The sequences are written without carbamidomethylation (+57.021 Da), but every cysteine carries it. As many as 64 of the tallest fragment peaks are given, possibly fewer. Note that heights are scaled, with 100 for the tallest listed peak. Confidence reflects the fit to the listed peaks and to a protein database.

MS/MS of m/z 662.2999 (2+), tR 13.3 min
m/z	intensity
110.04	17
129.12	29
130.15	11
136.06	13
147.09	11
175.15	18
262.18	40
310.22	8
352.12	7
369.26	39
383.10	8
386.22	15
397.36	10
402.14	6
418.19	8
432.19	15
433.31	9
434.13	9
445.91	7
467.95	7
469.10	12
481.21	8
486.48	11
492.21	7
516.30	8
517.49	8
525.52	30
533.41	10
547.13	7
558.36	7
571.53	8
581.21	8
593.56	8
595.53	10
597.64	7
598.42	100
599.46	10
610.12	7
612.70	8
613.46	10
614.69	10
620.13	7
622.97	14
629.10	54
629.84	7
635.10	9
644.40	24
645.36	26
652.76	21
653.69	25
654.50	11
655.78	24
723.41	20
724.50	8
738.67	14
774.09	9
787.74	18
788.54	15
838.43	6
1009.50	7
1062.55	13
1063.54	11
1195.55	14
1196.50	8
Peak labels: y1 at 175.15, y2 at 262.18, y4 at 434.13, y5 at 581.21, y7 at 723.41, y8 at 838.43, y10 at 1009.50, y12 at 1195.55, y12++ at 598.42, b9++ at 445.91, b11 at 1062.55, y9-H2O++ at 467.95, y7 isotope at 724.50, y12 isotope at 1196.50
Call: KGEGNDAAFGDSR
Assignment confidence: very high, 99%
Other contenders: none close
Mods: none
Elemental formula: C53H82N18O22
Error: +0.1 ppm
Intensity explained: 28%
Bond coverage: 8 of 12
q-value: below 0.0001
Protein match: Transmembrane protein (TGME49_276900, S8EQ15)
Precursor neutral mass: 1322.585 Da
Order not fixed by the main ion series: G2-E3, G4-N5, G10-D11

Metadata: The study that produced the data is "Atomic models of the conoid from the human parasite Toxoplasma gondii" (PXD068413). Material from Toxoplasma gondii was analysed. Cryo-EM structures of the Toxoplasma gondii conoid complexes were determined and conoid proteins identified. Proteomics of isolated conoid preparations (gel-separated, pooled sections) supported protein identification; a single run is deposited. Proteolysis was carried out with trypsin. Data were collected on Orbitrap Eclipse. Fragments were measured at unit resolution, so match them within 0.5 m/z.